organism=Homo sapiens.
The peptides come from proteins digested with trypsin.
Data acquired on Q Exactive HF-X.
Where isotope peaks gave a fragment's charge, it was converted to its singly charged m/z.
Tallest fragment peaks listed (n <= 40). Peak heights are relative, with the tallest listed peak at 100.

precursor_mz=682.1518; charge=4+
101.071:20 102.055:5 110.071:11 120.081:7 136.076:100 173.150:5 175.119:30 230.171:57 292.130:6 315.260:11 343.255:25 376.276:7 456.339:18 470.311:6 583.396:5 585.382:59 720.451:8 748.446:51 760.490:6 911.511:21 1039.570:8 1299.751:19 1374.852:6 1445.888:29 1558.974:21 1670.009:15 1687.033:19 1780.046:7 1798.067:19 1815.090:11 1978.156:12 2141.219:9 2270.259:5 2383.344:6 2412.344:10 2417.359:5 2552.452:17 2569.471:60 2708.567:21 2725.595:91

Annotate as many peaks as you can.
175.119 is y1 +R | 760.490 is y4 +K(tmt)VE | 1374.852 is y7 +QK(tmt)E | 1445.888 is y8 +A | 1558.974 is y9 +L | 1687.033 is y10 +Q | 1815.090 is y11 +Q | 1978.156 is y12 +Y | 2141.219 is y13 +Y | 2270.259 is y14 +E | 2383.344 is y15 +I | 343.255 is b1 +(tmt)-L | 456.339 is b2 +I | 585.382 is b3 +E | 748.446 is b4 +Y | 911.511 is b5 +Y | 1039.570 is b6 +Q | 1670.009 is y10-NH3 | 1798.067 is y11-NH3 | 315.260 is a1 | 720.451 is a4 | 2725.595 is precursor | 292.130 is internal-YQ | 101.071 is imm(Q) | 102.055 is imm(E) | 136.076 is imm(Y) | 230.171 is intact tag

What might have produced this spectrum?
(tmt)-LIEYYQQLAQK(tmt)EK(tmt)VER, 99%

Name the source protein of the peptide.
Dynactin subunit 4 (DCTN4, Q9UJW0), residues 147 to 162.

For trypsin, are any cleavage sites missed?
2 found, after K11 and K13.